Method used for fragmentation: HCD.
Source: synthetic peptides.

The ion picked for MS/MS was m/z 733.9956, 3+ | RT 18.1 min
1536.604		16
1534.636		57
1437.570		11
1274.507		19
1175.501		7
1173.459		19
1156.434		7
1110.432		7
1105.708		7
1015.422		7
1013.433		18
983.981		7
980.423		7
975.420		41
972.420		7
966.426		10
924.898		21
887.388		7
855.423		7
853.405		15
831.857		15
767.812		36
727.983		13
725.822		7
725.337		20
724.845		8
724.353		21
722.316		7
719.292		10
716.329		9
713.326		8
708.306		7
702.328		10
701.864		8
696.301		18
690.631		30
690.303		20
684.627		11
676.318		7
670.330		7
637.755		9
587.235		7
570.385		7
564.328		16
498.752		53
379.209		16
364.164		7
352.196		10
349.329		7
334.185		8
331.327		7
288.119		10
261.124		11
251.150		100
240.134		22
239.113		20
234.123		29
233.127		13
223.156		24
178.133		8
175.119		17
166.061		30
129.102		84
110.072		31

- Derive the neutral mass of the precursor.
  The neutral mass is 2198.965 Da, from (m/z − 1.00728) × 3.

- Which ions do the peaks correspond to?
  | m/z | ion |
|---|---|
| 175.119 | y1 |
| 379.209 | y3 |
| 564.328 | y5 |
| 724.353 | y6 |
| 853.405 | y7 |
| 1013.433 | y8 |
| 1173.459 | y9 |
| 587.235 | y9(2+) |
| 1274.507 | y10 |
| 637.755 | y10(2+) |
| 1437.570 | y11 |
| 719.292 | y11(2+) |
| 1534.636 | y12 |
| 767.812 | y12(2+) |
| 831.857 | y13(2+) |
| 924.898 | y15(2+) |
| 975.420 | y16(2+) |
| 696.301 | y17(3+) |
| 251.150 | b2 |
| 352.196 | b3 |
| 1156.434 | y9-NH3 |
| 887.388 | y14-H2O(2+) |
| 966.426 | y16-H2O(2+) |
| 334.185 | b3-H2O |
| 223.156 | a2 |
| 727.983 | precursor-H2O(3+) |
| 233.127 | int PY-CO |
| 239.113 | int HT |
| 261.124 | int PY |
| 288.119 | int TGE |
| 110.072 | Imm-H |

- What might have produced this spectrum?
  LHTGEKPYTC[+57.0215]C[+57.0215]EC[+57.0215]GKGFR
Confidence in the match: high, 99%